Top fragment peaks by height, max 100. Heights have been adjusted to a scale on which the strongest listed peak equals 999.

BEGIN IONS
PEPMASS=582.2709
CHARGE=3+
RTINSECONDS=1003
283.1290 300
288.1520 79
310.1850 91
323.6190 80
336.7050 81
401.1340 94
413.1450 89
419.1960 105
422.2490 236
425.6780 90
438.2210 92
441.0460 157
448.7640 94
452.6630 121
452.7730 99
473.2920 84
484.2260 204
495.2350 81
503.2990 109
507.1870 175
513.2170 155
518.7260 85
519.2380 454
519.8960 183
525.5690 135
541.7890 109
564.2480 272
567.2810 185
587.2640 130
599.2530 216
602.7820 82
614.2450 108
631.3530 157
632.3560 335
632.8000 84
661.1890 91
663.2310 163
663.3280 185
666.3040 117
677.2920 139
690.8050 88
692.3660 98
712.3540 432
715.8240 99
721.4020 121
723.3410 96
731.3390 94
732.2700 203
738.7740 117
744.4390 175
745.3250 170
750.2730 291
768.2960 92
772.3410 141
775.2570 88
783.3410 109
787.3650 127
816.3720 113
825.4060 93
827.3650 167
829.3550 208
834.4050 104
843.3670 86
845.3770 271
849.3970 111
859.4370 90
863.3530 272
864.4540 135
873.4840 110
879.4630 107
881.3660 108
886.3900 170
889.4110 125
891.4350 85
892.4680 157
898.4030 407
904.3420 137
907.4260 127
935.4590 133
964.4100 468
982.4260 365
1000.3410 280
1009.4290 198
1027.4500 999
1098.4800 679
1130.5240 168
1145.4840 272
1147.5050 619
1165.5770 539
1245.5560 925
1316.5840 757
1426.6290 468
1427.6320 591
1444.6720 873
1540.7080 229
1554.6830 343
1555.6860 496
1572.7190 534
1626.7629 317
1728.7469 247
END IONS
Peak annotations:
y4+ 484.23
y5+ +D 599.25
y7+ +DL 827.37
y8+ +A 898.40
y9+ +E 1027.45
y10+ +A 1098.48
y11+ +F 1245.56
y12+ +A 1316.58
y13+ +Q 1444.67
y14+ +Q 1572.72
y8-NH3+ 881.37
y9-H2O+ 1009.43
y13-H2O+ 1426.63
y13-NH3+ 1427.63
y14-H2O+ 1554.68
y14-NH3+ 1555.69
b13-H2O++ 690.81
int(AFAE) 419.20
Peptide: TAQQAFAEADLDHDGR
How sure: confident, 99%
Modifications: none; Molecular formula: C72H109N23O28; Error: +5.5 ppm; Intensity explained: 37%; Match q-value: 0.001; Precursor neutral mass: 1743.791 Da; Stretches of unproven order: T1-A2, D10-L11, H13-R16

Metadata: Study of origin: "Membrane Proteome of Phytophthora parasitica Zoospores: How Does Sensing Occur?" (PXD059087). The sample was taken from Phytophthora nicotianae. Sample conditions: material: zoospore cell body membrane fraction; time: zoospore stage; medium: V8 liquid medium, then 2% water agar for 7 days, zoospores released in water; extract: membrane-enriched (Mem-PER), SDS-PAGE gel band in-gel tryptic digest. Proteolysis: trypsin. Data acquired on timsTOF Pro.